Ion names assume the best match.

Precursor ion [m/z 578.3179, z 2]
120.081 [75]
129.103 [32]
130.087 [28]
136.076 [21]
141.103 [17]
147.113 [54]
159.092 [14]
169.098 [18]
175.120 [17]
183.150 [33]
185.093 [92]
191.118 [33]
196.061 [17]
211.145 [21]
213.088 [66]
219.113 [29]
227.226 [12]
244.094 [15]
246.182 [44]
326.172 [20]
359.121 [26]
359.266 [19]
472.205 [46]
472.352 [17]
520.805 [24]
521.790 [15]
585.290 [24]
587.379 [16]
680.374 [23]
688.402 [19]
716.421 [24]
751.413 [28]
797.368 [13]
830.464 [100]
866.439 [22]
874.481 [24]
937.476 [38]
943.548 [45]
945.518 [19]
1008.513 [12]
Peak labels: {"y1 +K": 147.113, "y2 +V": 246.182, "y3 +I": 359.266, "y4 +L": 472.352, "y5 +D": 587.379, "y6 +E": 716.421, "y7 +N": 830.464, "y8 +L": 943.548, "y9^2+ +P": 520.805, "b2 +DP": 213.088, "b3 +L": 326.172, "b7": 797.368, "y1-18": 129.103, "y1-17": 130.087, "a2": 185.093, "int. PL-28": 183.150, "int. PL": 211.145, "int. NE": 244.094, "int. NED": 359.121, "int. LNED": 472.205}
ID: DPLNEDLIVK 0.99
Elemental formula: C51H86N12O18
Matched intensity: 61%
Bond coverage: 9 of 9
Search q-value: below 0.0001
From protein: Extended synaptotagmin-1 isoform X1 (esyt1b, A0A8N7T8M6)
Residues whose order the peaks leave open: none

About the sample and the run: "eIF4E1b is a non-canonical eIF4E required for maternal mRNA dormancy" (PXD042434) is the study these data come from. The analysed material came from Danio rerio. Cleavage enzyme: trypsin. Fragmentation method: HCD.